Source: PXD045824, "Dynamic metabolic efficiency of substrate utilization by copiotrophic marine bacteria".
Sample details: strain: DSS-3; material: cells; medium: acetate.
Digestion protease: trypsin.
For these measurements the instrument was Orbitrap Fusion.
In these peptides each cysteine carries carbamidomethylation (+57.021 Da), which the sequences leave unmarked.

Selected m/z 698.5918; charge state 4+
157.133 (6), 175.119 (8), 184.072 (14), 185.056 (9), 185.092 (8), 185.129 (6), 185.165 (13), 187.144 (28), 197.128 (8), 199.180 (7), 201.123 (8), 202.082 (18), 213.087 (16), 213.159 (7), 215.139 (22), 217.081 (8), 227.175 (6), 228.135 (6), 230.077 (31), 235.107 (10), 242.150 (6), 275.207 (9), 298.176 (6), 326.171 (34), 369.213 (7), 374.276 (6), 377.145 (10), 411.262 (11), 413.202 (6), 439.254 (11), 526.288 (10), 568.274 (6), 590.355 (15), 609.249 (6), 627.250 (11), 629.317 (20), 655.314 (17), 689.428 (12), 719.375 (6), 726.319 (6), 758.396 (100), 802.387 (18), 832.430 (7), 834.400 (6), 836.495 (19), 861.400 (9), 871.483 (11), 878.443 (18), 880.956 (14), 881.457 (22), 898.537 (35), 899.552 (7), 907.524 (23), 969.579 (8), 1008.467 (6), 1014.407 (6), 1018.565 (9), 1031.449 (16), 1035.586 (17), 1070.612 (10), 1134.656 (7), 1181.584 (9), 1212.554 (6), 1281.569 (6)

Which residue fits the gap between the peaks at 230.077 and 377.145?
The gap equals 147.068 and corresponds to phenylalanine (F), which has a residue mass of 147.068.

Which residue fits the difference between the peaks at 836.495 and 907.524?
The distance between the peaks is 71.029, which fits the residue mass of alanine (A), 71.037.

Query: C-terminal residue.
Lysine (K)

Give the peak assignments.
y2 (275.207), y3 (374.276), y5 (590.355), y7 (836.495), y8 (907.524), y9 (1035.586), y10 (1134.656), y15²⁺ (832.430), y16²⁺ (880.956), b2 (230.077), b3 (377.145), b9 (1031.449), y9-NH3 (1018.565), a2 (202.082), y16²⁺ 13C (881.457)

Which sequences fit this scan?
1. NDFSGRPEQPPSESEVQAFVSEVKK (99%)

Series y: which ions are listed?
y2, y3, y5, y7, y8, y9, y10, y15 and y16.

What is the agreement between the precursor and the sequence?
By calculation the m/z is 698.5938, which means an error of -2.8 ppm.